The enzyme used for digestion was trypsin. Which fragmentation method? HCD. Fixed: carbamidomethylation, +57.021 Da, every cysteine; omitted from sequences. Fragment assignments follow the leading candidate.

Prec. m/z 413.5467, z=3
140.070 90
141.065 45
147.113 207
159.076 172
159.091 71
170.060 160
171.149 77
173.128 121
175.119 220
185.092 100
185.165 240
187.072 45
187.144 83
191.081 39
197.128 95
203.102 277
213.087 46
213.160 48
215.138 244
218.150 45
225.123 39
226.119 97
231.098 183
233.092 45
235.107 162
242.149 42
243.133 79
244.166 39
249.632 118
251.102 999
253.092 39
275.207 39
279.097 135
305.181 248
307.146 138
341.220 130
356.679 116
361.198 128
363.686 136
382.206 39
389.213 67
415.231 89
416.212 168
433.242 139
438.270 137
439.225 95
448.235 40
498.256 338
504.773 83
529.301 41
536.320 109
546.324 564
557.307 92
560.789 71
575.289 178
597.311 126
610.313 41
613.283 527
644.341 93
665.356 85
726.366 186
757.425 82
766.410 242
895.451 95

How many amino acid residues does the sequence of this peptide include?
The peptide has 10 residues.

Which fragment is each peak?
- y1+, 147.113
- y2+, 275.207
- y4+, 536.320
- y5+, 665.356
- y6+, 766.410
- y7+, 895.451
- y7++, 448.235
- y8++, 504.773
- b2+, 231.098
- y7-H2O++, 439.225
- b2-H2O+, 213.087
- a2+, 203.102

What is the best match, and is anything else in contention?
1. TELETEFNKK	99%

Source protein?
Outer membrane protein (B9G79_11365, A0A1Z3N9G2, Bdellovibrio bacteriovorus), residues 43 to 52.

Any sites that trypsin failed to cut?
1; cleavage was missed after K9.